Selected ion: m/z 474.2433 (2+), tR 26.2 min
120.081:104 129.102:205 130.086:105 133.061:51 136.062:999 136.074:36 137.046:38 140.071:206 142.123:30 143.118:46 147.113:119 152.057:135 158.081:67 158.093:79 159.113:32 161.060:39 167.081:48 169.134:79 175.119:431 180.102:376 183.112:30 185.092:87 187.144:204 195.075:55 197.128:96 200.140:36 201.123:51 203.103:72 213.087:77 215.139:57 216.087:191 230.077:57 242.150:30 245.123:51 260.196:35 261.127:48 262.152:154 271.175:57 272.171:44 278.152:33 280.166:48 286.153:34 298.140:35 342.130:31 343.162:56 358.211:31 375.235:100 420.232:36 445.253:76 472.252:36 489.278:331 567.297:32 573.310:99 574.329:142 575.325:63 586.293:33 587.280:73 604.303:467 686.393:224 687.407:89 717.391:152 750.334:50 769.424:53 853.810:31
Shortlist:
  ETIDNLSR (confidence 99%)
Modifications: none
Precursor error: +0.1 ppm
Matched intensity: 31%
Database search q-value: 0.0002
Species: Proteus mirabilis
Neutral mass: 946.472 Da
Residues the ladder does not order: E1-T2
Peaks accounted for: 158.093: y1-NH3+; 175.119: y1+; 203.103: a2+; 213.087: b2-H2O+; 245.123: y2-NH3+; 262.152: y2+; 343.162: int IDN; 358.211: y3-NH3+; 375.235: y3+; 472.252: y4-NH3+; 489.278: y4+; 586.293: y5-H2O+; 587.280: y5-NH3+; 604.303: y5+; 717.391: y6+

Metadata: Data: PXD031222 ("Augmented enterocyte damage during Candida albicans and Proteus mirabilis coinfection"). The study covers Candida albicans and Proteus mirabilis HI4320. Conditions of this sample: strain: HI4320; medium: KBM cell culture medium; treatment: none (unconditioned medium); time: 5 h. Enzymatic digestion was performed using trypsin. Mass spectrometer used: Q Exactive HF.